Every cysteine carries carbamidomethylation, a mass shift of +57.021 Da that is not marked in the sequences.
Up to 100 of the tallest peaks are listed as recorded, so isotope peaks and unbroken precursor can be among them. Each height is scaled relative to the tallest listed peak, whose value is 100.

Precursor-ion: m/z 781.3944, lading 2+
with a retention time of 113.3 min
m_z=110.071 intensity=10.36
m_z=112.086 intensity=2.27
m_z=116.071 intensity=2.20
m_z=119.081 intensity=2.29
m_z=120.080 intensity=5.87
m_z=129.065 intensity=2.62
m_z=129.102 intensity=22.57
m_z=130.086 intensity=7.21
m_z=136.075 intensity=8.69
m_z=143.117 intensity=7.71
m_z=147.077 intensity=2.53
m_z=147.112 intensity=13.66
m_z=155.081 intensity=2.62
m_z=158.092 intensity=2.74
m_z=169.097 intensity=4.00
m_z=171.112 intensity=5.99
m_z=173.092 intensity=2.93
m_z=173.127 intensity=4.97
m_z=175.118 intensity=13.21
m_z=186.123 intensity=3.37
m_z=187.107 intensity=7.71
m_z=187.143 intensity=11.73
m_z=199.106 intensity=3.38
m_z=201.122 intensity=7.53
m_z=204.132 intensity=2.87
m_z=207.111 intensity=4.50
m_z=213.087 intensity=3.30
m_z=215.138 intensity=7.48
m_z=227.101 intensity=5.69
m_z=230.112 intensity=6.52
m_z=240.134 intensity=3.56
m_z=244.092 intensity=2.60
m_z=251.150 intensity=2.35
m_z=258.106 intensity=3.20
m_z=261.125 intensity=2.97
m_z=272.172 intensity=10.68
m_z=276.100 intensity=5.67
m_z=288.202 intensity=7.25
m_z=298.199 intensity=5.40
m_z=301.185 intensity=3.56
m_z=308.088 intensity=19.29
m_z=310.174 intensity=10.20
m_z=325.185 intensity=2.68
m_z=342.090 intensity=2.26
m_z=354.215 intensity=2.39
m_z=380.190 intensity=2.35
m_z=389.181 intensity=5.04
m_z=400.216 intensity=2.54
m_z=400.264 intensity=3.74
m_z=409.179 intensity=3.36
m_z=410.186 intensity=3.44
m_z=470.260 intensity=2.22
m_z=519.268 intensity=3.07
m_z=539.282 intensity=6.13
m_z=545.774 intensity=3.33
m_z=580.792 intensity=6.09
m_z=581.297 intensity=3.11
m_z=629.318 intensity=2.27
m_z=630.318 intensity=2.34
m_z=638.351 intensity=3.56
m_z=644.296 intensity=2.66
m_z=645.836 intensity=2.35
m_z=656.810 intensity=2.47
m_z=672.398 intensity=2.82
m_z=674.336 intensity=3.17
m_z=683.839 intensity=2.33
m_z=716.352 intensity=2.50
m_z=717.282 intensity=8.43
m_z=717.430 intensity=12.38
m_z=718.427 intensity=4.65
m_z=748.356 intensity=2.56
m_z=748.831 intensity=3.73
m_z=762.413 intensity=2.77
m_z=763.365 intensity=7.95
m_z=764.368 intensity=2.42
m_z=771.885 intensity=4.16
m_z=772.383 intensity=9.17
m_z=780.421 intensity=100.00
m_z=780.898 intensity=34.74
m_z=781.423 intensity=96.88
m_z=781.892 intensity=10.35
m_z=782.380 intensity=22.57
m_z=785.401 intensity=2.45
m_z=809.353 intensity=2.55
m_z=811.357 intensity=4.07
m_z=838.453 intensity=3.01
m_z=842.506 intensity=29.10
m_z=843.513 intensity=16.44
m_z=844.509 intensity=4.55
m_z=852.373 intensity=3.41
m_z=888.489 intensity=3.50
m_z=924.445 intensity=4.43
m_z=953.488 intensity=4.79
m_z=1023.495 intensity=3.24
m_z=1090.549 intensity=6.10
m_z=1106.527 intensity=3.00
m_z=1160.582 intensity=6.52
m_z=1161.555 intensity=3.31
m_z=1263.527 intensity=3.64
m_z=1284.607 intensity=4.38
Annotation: 147.112 (y1+); 310.174 (y2+); 539.282 (y4+); 638.351 (y5+); 838.453 (y7+); 953.488 (y8+); 1090.549 (y9+); 545.774 (y9++); 674.336 (y11++); 215.138 (b2+); 811.357 (b7+); 924.445 (b8+); 1023.495 (b9+); 129.102 (y1-H2O+); 130.086 (y1-NH3+); 1106.527 (b10-H2O+); 187.143 (a2+); 772.383 (p-H2O++); 110.071 (immonium H); 136.075 (immonium Y)
Ranked matches:
1. TLEQHDSIVTQYK (confident)
Chemical formula: C68H108N18O24
Theoretical neutral mass: 1560.7784 Da
Backbone bonds with an ion: 9 of 12
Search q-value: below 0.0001
From protein: General vesicular transport factor p115 (uso1, Q7ZW40)
Protein positions: 653-665
Precursor neutral mass: 1560.774 Da
Residues the ladder does not order: T1-L2, E3-Q4, T10-Q11

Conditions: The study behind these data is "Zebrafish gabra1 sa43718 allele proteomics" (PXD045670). Sample organism: Danio rerio. Sample conditions: material: whole brain homogenate. Protease for the digest: trypsin. Spectra from Q Exactive.